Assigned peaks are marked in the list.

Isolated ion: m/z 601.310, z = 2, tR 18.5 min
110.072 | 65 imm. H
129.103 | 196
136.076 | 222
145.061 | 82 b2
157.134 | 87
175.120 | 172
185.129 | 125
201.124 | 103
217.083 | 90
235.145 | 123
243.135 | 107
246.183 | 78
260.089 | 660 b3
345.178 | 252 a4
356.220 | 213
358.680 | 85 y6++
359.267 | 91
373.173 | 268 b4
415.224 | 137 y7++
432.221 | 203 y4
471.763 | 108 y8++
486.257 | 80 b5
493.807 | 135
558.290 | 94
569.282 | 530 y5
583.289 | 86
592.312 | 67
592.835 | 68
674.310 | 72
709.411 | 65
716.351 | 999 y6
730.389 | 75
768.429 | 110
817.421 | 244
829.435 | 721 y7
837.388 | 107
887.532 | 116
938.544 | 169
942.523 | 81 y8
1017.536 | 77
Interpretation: SGDILFHREGA (0.90)
Chemical formula: C52H80N16O17
Calculated monoisotopic mass: 1200.5887 Da
Explained intensity: 58%
Cleavages seen: 6 of 10
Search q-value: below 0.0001
From protein: Dinitrogenase iron-molybdenum cofactor biosynthesis domain-containing protein (DVU_2961, Q726Z5)
Location: 105-115
Observed mass: 1200.605 Da
Residues whose order the peaks leave open: S1-G2, R8-A11

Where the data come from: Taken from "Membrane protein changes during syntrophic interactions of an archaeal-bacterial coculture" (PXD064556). Species in the dataset: Nitratidesulfovibrio vulgaris str. Hildenborough and Methanococcus maripaludis S2. The sample: material: whole cells; medium: CCMA medium, anaerobic, 37 °C; time: stationary phase. The protease here was trypsin. Fragment spectra were generated by HCD and measured on Orbitrap Exploris 480.